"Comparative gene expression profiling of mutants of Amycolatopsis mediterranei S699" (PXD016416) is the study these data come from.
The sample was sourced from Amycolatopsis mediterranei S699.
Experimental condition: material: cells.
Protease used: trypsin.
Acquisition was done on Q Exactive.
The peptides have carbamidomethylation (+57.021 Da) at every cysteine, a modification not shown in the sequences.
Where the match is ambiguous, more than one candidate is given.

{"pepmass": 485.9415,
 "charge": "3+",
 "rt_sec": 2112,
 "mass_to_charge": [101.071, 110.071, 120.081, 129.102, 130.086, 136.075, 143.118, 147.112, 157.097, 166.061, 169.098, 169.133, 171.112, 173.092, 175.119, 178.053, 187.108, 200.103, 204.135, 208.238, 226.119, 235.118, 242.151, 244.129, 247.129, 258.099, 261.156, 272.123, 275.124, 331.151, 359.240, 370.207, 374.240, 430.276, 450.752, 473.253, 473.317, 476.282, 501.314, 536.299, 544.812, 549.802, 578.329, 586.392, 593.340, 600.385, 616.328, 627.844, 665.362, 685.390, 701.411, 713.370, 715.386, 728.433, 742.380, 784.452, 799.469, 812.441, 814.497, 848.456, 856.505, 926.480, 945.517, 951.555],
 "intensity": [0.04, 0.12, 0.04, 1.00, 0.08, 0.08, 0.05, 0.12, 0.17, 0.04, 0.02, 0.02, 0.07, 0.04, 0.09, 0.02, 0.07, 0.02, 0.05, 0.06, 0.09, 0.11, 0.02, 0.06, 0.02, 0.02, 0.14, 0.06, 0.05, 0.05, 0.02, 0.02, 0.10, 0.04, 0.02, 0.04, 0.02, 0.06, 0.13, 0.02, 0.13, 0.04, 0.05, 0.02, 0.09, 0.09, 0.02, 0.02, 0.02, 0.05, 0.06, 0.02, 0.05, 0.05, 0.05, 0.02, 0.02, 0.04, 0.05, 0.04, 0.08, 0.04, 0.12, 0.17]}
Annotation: 147.112 is y1 +K; 261.156 is y2 +N; 374.240 is y3 +L; 586.392 is y5 +LV; 701.411 is y6 +D; 814.497 is y7 +L; 951.555 is y8 +H; 476.282 is y8^2+; 544.812 is y9^2+ +H; 593.340 is y10^2+ +P; 157.097 is b2 +GV; 130.086 is y1-17; 244.129 is y2-17; 536.299 is y9-17^2+; 129.102 is a2; 235.118 is internal-PH; 247.129 is internal-HH-28; 275.124 is internal-HH; 713.370 is internal-PHHLDL; 110.071 is immonium H
Peptide call: GVNPHHLDLVLNK
Probability: 99%
Modified residues: none | Elemental formula: C65H106N20O18 | Calculated monoisotopic mass: 1454.7994 Da | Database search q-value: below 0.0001 | Organism: Amycolatopsis mediterranei | Neutral mass: 1454.803 Da | Residues the ladder does not order: G1-V2, L9-V10